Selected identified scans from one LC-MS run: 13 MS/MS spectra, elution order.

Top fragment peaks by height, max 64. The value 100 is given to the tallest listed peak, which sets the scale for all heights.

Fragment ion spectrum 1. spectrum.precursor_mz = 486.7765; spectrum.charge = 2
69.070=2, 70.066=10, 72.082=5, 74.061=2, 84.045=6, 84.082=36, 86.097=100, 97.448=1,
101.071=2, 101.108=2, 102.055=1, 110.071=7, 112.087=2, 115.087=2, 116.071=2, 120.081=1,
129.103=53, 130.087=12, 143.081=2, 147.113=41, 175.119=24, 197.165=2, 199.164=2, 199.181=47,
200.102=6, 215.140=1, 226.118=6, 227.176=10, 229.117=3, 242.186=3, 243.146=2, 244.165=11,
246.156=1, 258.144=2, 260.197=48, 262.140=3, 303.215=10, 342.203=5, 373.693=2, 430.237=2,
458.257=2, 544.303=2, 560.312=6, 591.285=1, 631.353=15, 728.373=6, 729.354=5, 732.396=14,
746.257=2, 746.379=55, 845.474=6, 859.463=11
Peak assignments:
84.045	imm(E-H2O)
84.082	imm(K-NH3)
86.097	imm(L/I)
101.071	imm(Q)
101.108	imm(K)
102.055	imm(E)
112.087	imm(R-NH3)
175.119	y1
199.181	a2
200.102	int. AQ
227.176	b2
229.117	int. ID
258.144	int. EK
303.215	y2
342.203	b3
373.693	y6(2+)
430.237	y7(2+)
560.312	y4
631.353	y5
728.373	y6-H2O
729.354	y6-NH3
746.379	y6
859.463	y7
Best match: IIDAQEKR - firm
Molecular formula: C41H73N13O14
Monoisotopic mass: 971.5400 Da
Backbone bonds with an ion: 6 of 7

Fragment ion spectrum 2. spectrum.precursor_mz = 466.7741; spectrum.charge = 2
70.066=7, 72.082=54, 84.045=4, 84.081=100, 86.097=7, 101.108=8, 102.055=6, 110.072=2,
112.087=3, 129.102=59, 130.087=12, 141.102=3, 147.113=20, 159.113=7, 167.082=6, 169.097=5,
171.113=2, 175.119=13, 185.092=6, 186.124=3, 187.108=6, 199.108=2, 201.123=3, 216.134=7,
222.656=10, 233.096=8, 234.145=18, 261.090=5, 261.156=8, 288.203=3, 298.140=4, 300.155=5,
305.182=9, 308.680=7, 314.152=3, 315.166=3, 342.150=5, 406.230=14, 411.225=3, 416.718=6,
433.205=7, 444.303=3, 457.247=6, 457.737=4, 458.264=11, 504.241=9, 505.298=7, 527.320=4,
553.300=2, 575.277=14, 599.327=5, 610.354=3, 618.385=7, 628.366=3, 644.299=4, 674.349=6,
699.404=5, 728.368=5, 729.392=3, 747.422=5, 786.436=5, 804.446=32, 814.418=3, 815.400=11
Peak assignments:
72.082	imm(V)
84.045	imm(E-H2O)
84.081	imm(K-NH3)
86.097	imm(L/I)
101.108	a1
102.055	imm(E)
129.102	y1-H2O
130.087	y1-NH3
147.113	y1
169.097	b2-NH3
186.124	b2
216.134	y2-H2O
234.145	y2
298.140	b3-NH3
300.155	int. GEL
305.182	y3
315.166	b3
406.230	y4
411.225	b4-NH3
458.264	p-NH3(2+)
505.298	y5
527.320	b5
610.354	b6-H2O
618.385	y6
628.366	b6
699.404	b7
747.422	y7
786.436	b8
804.446	y8
Best match: KGELVTASK - firm
Molecular formula: C40H73N11O14
Monoisotopic mass: 931.5338 Da
Backbone bonds with an ion: 8 of 8
From protein: Alpha-adducin (Add1, E9Q1K3)

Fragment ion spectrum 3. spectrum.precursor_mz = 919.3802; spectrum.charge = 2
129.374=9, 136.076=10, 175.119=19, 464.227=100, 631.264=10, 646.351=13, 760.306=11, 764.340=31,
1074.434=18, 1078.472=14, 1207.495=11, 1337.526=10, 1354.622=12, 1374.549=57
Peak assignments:
175.119	y1
464.227	y4
631.264	b5
760.306	b6
764.340	y7
1074.434	b9
1078.472	y10
1207.495	y11
1374.549	b12
Best match: SREEEEGQEGQDAMSR - good
Molecular formula: C69H112N24O33S
Monoisotopic mass: 1836.7544 Da
Backbone bonds with an ion: 5 of 15
From protein: Protein unc-13 homolog A (Unc13a, Q4KUS2)

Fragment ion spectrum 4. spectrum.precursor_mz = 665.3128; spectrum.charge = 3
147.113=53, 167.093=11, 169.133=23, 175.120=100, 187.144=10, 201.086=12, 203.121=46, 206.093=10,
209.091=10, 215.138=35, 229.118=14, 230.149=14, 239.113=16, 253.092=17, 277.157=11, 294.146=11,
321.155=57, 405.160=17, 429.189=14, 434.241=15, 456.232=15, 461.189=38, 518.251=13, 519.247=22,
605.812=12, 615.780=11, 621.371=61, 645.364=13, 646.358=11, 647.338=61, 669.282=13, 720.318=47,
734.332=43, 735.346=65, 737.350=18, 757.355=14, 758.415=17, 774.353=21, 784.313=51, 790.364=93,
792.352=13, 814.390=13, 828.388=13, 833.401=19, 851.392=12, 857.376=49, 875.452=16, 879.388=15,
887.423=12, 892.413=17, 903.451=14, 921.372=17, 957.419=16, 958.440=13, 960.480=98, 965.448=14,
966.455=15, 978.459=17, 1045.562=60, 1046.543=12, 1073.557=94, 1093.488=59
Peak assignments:
147.113	y1
230.149	y2-CH4SO
294.146	y2
429.189	y8-CH4SO(2+)
461.189	y8(2+)
605.812	b12(2+)
669.282	y6
720.318	y7-CH4SO
784.313	y7
790.364	b8
857.376	y8-CH4SO
875.452	a9
903.451	b9
921.372	y8
960.480	b10
1045.562	a11
1073.557	b11
Best match: RDLSSSSGLGLHDSSSNM[Oxidation]K - good
Molecular formula: C78H132N26O33S
Monoisotopic mass: 1992.9171 Da
Backbone bonds with an ion: 8 of 18
From protein: [F-actin]-monooxygenase MICAL3 (Mical3, Q8CJ19)

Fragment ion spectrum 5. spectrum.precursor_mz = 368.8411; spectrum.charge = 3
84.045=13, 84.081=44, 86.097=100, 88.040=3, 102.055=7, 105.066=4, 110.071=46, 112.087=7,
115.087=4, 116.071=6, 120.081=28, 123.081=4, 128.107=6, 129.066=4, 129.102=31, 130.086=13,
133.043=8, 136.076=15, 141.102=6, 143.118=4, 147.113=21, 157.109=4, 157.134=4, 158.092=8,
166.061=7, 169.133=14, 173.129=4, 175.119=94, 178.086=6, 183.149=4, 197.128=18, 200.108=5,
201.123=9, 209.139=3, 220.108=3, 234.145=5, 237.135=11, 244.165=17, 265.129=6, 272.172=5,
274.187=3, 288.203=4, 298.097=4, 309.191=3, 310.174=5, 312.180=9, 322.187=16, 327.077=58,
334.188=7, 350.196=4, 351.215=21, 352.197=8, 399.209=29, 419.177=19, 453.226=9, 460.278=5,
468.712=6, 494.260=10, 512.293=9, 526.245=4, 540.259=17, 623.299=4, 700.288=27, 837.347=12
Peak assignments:
110.071	imm(H)
112.087	imm(R-NH3)
120.081	imm(F)
133.043	imm(C(cam))
141.102	a2
157.109	y1-H2O
158.092	y1-NH3
175.119	y1
322.187	y2
334.188	int. PVH
419.177	y6(2+)
453.226	y3
468.712	y7(2+)
540.259	y4
700.288	y5
837.347	y6
Best match: APVHC[Carbamidomethyl]SMFR - firm
Molecular formula: C47H73N15O12S2
Monoisotopic mass: 1103.5005 Da
Backbone bonds with an ion: 7 of 8

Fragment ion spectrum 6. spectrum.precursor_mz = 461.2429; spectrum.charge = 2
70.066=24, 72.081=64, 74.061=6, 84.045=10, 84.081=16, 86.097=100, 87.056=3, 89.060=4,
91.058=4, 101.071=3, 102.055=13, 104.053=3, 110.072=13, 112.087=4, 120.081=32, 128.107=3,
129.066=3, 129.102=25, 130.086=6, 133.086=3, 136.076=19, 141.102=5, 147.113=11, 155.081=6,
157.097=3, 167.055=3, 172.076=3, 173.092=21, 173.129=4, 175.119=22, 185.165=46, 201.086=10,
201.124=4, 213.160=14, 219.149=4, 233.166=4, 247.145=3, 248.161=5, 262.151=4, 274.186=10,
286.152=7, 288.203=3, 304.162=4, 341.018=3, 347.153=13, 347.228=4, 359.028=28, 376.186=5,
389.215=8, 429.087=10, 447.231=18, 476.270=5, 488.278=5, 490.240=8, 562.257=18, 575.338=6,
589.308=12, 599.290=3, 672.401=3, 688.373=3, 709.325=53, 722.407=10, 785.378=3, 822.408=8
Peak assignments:
72.081	imm(V)
74.061	imm(T)
86.097	imm(L/I)
87.056	imm(N)
112.087	imm(R-NH3)
120.081	imm(F)
175.119	y1
185.165	a2
213.160	b2
376.186	int. LFD
447.231	y4
562.257	y5
709.325	y6
822.408	y7
Best match: VLFDNTGR - firm
Molecular formula: C40H64N12O13
Monoisotopic mass: 920.4716 Da
Backbone bonds with an ion: 5 of 7
From protein: AP-1 complex subunit mu-1 (Ap1m1, P35585)

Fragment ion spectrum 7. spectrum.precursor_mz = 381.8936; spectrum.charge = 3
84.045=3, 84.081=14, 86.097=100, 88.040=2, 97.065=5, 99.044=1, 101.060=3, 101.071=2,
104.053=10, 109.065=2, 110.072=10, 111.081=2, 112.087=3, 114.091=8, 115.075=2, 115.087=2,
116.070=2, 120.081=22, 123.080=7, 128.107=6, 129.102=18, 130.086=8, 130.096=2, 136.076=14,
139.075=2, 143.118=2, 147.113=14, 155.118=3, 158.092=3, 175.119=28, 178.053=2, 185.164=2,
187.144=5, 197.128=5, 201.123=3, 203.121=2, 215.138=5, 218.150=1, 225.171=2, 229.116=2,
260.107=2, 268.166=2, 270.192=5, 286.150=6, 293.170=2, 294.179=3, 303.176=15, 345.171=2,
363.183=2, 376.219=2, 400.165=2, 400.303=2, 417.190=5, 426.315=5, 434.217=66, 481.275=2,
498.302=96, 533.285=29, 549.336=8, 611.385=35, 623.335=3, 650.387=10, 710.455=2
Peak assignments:
84.045	imm(Q-NH3)
86.097	imm(L/I)
88.040	imm(D)
101.071	imm(Q)
104.053	imm(M)
112.087	imm(R-NH3)
158.092	y1-NH3
175.119	y1
201.123	int. ID-CO
229.116	int. ID
260.107	int. MQ
270.192	b2
286.150	y2-NH3
303.176	y2
376.219	p-NH3(3+)
417.190	y3-NH3
434.217	y3
481.275	b4-NH3
498.302	b4
533.285	y4
611.385	b5
710.455	b6
Best match: RIIDIVMQR - firm
Molecular formula: C49H90N16O13S
Monoisotopic mass: 1142.6594 Da
Backbone bonds with an ion: 6 of 8
From protein: Kinesin-like protein KIF21B (Kif21b, Q9QXL1)

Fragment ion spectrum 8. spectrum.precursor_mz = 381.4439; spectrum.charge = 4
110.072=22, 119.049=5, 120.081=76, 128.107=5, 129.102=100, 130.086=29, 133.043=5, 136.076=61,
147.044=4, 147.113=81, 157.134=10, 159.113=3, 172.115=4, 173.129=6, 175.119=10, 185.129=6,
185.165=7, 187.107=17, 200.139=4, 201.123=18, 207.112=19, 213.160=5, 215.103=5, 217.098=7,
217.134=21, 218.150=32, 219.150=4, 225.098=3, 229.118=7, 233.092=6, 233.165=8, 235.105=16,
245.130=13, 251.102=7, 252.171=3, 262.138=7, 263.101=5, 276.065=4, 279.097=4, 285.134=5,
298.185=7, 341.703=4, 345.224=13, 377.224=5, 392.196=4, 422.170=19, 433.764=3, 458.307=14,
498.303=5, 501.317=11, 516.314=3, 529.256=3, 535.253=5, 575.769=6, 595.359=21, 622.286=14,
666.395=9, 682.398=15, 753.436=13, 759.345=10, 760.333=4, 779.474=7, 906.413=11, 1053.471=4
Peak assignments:
110.072	imm(H)
120.081	imm(F)
129.102	y1-H2O
130.086	y1-NH3
133.043	imm(C(cam))
147.113	y1
217.134	a2
245.130	b2
262.138	y2
392.196	int. PFF
422.170	y3
529.256	int. PFFH
535.253	y4
575.769	y9(2+)
622.286	y5
759.345	y6
906.413	y7
1053.471	y8
Best match: MIKPFFHSLC[Carbamidomethyl]DK - firm
Molecular formula: C70H107N17O17S2
Monoisotopic mass: 1521.7472 Da
Backbone bonds with an ion: 10 of 11
From protein: Thioredoxin (Txn, P10639)

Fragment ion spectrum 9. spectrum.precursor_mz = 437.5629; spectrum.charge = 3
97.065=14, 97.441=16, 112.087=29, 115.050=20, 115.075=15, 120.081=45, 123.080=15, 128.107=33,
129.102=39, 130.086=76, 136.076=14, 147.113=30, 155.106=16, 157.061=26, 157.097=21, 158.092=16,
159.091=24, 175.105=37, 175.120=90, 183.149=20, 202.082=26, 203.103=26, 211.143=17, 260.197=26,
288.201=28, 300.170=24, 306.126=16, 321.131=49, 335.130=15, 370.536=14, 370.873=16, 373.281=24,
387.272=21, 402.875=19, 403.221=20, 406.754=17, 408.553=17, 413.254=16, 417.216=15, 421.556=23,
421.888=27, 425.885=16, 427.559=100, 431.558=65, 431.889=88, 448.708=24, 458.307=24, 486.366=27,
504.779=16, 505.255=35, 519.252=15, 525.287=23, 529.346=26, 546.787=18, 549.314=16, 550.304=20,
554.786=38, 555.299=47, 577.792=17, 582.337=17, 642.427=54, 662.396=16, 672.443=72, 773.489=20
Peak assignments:
112.087	imm(R-NH3)
120.081	imm(F)
158.092	y1-NH3
175.120	y1
202.082	b2
288.201	y2
370.536	y9(3+)
370.873	y9(3+) M+1
387.272	y3
431.558	p-H2O(3+)
431.889	p-NH3(3+)
504.779	y8(2+)
546.787	y9-NH3(2+)
555.299	y9(2+)
Best match: NSTLMTEFVLR - good
Molecular formula: C57H95N15O18S
Monoisotopic mass: 1309.6700 Da
Backbone bonds with an ion: 5 of 10

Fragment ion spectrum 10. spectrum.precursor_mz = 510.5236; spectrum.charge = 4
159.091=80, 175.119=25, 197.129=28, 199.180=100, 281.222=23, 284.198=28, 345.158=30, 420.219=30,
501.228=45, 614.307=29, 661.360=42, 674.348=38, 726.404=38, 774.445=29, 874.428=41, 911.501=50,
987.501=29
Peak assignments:
175.119	y1
284.198	int. ALV
345.158	int. LAC[Carbamidomethyl]
420.219	y4
501.228	b4
614.307	b5
661.360	y6
774.445	y7
911.501	y8
Best match: NKEELAC[Carbamidomethyl]ALVHILQSTGR - good
Molecular formula: C86H147N27O28S
Monoisotopic mass: 2038.0630 Da
Backbone bonds with an ion: 7 of 17
From protein: RAS protein activator like 2 (Rasal2, E9PW37)

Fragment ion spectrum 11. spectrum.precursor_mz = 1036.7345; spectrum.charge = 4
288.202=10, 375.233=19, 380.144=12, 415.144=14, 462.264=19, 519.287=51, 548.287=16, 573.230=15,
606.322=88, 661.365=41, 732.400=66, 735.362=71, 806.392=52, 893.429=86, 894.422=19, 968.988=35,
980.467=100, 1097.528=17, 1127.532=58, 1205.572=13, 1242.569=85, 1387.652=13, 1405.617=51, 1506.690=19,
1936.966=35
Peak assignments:
288.202	y2
375.233	y3
380.144	int. TYD
462.264	y4
519.287	y5
548.287	b5
573.230	int. PC[Carbamidomethyl]LSD
606.322	y6
661.365	b6
732.400	b7
735.362	y7
806.392	y8
893.429	y9
968.988	b19(2+)
980.467	y10
1097.528	b21(2+)
1127.532	y11
1242.569	y12
1405.617	y13
1936.966	b19
Best match: AEPLHLAPGADDLSHLALDPC[Carbamidomethyl]LSDETYDFSSAESGSSLR - good
Molecular formula: C177H271N47O66S
Monoisotopic mass: 4142.9015 Da
Backbone bonds with an ion: 17 of 38
From protein: DDHD domain containing 1 (Ddhd1, F8WIJ5)

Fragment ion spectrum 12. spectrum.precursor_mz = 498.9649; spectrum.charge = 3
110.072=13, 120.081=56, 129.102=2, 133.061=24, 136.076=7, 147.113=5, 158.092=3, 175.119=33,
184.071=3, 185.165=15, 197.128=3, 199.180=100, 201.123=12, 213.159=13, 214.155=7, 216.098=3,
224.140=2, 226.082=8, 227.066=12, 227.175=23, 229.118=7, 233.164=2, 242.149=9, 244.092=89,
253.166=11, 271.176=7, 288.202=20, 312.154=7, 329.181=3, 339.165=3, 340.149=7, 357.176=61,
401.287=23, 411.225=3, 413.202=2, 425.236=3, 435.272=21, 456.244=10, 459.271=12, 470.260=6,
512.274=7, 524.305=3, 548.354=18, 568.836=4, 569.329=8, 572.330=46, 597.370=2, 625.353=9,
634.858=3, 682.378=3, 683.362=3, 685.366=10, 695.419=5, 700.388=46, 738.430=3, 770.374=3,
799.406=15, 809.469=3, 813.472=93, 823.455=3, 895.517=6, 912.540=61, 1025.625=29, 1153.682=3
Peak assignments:
110.072	imm(H)
120.081	imm(F)
158.092	y1-NH3
175.119	y1
185.165	int. LV-CO
199.180	a2
201.123	int. LD-CO
213.159	int. LV
214.155	int. QL-CO
216.098	int. DQ-CO
227.175	b2
229.118	int. LD
242.149	int. QL
244.092	int. DQ
271.176	y2-NH3
288.202	y2
357.176	int. LDQ
435.272	y3
456.244	int. DQLV
470.260	b4
568.836	y9-NH3(2+)
572.330	y4
634.858	y10(2+)
683.362	y5-NH3
700.388	y5
813.472	y6
895.517	y7-NH3
912.540	y7
1025.625	y8
1153.682	y9
Best match: LLDQLVLQHFLR - firm
Molecular formula: C70H115N19O17
Monoisotopic mass: 1493.8718 Da
Backbone bonds with an ion: 10 of 11
From protein: Spectrin beta chain (Sptbn4, Q8VIE5)

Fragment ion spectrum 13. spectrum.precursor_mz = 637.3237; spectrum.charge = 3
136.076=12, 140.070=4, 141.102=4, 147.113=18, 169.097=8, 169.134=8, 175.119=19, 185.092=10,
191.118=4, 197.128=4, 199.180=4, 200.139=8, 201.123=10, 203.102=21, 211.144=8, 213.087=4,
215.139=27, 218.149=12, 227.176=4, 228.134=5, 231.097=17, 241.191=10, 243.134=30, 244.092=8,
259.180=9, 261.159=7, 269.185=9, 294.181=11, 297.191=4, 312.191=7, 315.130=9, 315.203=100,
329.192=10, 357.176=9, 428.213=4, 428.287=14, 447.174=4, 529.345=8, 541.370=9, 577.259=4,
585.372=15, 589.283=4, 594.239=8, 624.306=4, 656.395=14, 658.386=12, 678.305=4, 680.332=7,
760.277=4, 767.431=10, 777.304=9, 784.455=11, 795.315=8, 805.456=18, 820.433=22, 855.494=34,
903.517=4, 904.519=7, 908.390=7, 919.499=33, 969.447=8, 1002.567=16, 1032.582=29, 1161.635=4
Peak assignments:
141.102	int. PA-CO
147.113	y1
169.097	int. PA
199.180	int. LL-CO
200.139	y2-H2O
201.123	y2-NH3
203.102	a2
211.144	int. LP
213.087	b2-H2O
218.149	y2
227.176	int. LL
228.134	int. NL
231.097	b2
244.092	int. QD
261.159	int. LF
297.191	y3-H2O
315.130	int. AQD
315.203	y3
357.176	int. QDL
428.213	int. AQDL
428.287	y4
447.174	b4
541.370	y5
594.239	b5
656.395	y6
767.431	y7-NH3
777.304	b7-H2O
784.455	y7
795.315	b7
855.494	y8
908.390	b8
1002.567	y9
Best match: TETDFSNLFAQDLLPAK - firm
Molecular formula: C86H132N20O29
Monoisotopic mass: 1908.9469 Da
Backbone bonds with an ion: 13 of 16
From protein: Glutamate decarboxylase 1 (Gad1, P48318)

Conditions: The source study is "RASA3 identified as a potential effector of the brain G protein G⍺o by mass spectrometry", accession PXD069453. Sample: Mus musculus. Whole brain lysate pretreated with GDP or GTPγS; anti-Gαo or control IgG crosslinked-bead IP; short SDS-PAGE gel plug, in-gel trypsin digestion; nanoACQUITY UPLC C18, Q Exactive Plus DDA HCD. Recorded for this sample: material: whole brain lysate immunoprecipitate; treatment: anti-Gαo IP, GDP; dose: 100 µM nucleotide; extract: gel plug in-gel tryptic digest. Proteins were cut into peptides with trypsin. The instrument in this experiment was Q Exactive Plus.